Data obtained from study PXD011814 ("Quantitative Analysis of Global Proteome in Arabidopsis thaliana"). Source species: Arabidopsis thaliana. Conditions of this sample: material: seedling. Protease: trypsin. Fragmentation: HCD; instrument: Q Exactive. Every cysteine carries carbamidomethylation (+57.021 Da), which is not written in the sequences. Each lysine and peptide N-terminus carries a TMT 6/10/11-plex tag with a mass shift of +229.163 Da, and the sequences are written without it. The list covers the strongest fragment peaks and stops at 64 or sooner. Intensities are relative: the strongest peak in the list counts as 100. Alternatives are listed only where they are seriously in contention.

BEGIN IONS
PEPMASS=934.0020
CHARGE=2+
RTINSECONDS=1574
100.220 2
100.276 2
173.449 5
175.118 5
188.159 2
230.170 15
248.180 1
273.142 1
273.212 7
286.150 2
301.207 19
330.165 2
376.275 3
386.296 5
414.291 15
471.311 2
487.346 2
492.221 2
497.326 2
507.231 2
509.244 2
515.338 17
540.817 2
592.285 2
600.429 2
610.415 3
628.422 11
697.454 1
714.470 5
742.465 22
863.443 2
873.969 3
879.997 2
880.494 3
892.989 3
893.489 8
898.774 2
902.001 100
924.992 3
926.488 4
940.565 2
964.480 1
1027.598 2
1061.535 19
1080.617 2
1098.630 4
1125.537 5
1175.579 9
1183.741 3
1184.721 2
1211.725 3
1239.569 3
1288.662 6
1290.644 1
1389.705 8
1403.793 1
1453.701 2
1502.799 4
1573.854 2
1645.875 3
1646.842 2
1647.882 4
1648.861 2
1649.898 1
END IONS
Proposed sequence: AITLNPTSAIM[Oxidation]YGNR - confident
Chemical formula: C78[13C]4H136N21[15N]O25S
Precursor mass error: +1.2 ppm
Matched intensity: 80%
Measured neutral mass: 1865.989 Da
What each peak is:
y1: 175.118
y4: 509.244
y10: 1125.537
y11: 1239.569
y13: 1453.701
b1: 301.207
b2: 414.291
b3: 515.338
b4: 628.422
b5: 742.465
b7: 940.565
b8: 1027.598
b9: 1098.630
b10: 1211.725
y4-NH3: 492.221
y5-CH4SO: 592.285
y9-CH4SO: 964.480
y10-CH4SO: 1061.535
y11-CH4SO: 1175.579
y12-CH4SO: 1288.662
y13-CH4SO: 1389.705
y14-CH4SO: 1502.799
b3-H2O: 497.326
b4-H2O: 610.415
b9-H2O: 1080.617
a1: 273.212
a2: 386.296
a3: 487.346
a4: 600.429
a5: 714.470
p-CH4SO²⁺: 902.001
p-H2O²⁺: 924.992
whole tag: 230.170